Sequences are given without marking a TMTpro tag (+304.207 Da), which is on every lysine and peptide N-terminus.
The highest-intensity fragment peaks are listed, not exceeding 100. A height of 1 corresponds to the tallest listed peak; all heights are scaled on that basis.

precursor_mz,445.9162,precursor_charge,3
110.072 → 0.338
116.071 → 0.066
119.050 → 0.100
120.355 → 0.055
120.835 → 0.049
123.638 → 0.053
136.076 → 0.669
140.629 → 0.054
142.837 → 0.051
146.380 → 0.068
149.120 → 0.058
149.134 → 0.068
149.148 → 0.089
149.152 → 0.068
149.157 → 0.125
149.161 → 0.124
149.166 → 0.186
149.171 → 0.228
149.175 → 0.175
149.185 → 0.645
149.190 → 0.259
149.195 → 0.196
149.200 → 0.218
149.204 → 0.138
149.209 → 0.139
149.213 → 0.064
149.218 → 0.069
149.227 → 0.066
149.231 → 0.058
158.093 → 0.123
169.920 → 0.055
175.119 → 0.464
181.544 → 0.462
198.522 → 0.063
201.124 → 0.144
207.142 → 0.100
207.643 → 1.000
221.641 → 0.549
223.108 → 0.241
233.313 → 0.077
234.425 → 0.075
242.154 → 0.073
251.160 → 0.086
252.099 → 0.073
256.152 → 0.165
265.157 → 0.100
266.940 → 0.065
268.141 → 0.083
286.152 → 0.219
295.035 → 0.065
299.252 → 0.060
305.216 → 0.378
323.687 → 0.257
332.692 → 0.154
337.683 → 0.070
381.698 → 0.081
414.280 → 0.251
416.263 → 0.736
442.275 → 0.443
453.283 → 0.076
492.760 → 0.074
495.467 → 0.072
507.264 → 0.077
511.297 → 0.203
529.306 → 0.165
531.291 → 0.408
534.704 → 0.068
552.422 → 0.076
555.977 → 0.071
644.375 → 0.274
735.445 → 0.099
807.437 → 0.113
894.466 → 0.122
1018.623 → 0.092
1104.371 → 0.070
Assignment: HSYIDLQR [99%]
Modifications: only the fixed ones | Error: +0.0 ppm | Share of listed intensity explained: 44% | Backbone bonds with an ion: 6 of 7 | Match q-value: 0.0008 | Protein match: Family with sequence similarity 171, member A1 (Fam171a1, A2ATK9) | Position in protein: 722-729 | Neutral mass: 1334.727 Da | Residues whose order the peaks leave open: L6-Q7
Peak annotations: 175.119 is y1; 416.263 is y3; 531.291 is y4; 644.375 is y5; 807.437 is y6; 894.466 is y7; 442.275 is b1; 221.641 is b1(2+); 529.306 is b2; 265.157 is b2(2+); 158.093 is y1-NH3; 286.152 is y2-NH3; 511.297 is b2-H2O; 256.152 is b2-H2O(2+); 337.683 is b3-H2O(2+); 414.280 is a1; 110.072 is immonium H; 136.076 is immonium Y; 305.216 is whole tag

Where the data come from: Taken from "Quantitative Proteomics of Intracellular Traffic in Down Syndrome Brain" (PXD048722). organism=Mus musculus. Proteolysis was carried out with trypsin. Data acquired on Orbitrap Fusion.